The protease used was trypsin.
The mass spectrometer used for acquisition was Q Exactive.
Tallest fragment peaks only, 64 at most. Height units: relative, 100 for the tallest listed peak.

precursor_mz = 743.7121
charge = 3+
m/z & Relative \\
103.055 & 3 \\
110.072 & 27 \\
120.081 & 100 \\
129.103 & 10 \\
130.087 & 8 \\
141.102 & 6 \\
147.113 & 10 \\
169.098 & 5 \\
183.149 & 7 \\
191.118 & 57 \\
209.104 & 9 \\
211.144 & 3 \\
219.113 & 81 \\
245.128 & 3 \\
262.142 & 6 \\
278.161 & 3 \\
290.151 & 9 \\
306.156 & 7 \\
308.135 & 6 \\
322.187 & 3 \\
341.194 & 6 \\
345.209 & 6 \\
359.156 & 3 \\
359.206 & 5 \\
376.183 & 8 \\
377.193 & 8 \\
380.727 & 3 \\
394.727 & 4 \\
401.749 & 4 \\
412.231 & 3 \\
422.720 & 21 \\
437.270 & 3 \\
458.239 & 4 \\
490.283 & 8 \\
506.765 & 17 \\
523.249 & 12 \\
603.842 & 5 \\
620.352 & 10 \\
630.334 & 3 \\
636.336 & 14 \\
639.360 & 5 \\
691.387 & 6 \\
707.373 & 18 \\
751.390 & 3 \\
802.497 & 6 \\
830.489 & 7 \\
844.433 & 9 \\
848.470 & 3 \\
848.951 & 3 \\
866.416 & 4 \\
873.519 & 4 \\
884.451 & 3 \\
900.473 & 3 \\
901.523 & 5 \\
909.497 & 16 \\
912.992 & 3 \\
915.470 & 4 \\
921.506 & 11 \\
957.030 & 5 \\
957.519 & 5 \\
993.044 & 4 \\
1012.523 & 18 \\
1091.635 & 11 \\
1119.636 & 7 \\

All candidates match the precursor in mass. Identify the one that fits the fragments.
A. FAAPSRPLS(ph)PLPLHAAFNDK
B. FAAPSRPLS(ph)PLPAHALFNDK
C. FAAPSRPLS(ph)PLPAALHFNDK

The answer is B. b and y ions that find a matching peak: 11 for A, 15 for B and 13 for C.

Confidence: confident, 98%
Ion assignments:
| m/z | ion |
|---|---|
| 147.113 | y1 |
| 262.142 | y2 |
| 376.183 | y3 |
| 523.249 | y4 |
| 636.336 | y5 |
| 707.373 | y6 |
| 844.433 | y7 |
| 422.720 | y7(2+) |
| 915.470 | y8 |
| 458.239 | y8(2+) |
| 1012.523 | y9 |
| 506.765 | y9(2+) |
| 219.113 | b2 |
| 290.151 | b3 |
| 630.334 | b6 |
| 129.103 | y1-H2O |
| 130.087 | y1-NH3 |
| 359.156 | y3-NH3 |
| 921.506 | y17-H3PO4(2+) |
| 957.030 | y18-H3PO4(2+) |
| 412.231 | b8-NH3(2+) |
| 909.497 | b9-H3PO4 |
| 1119.636 | b11-H3PO4 |
| 191.118 | a2 |
| 141.102 | AP-CO internal |
| 169.098 | AP internal |
| 183.149 | PL-CO internal |
| 209.104 | AH internal |
| 211.144 | PL internal |
| 306.156 | PAH internal |
| 322.187 | HAL internal |
| 341.194 | PSR internal |
| 377.193 | PAHA internal |
| 110.072 | imm(H) |
| 120.081 | imm(F) |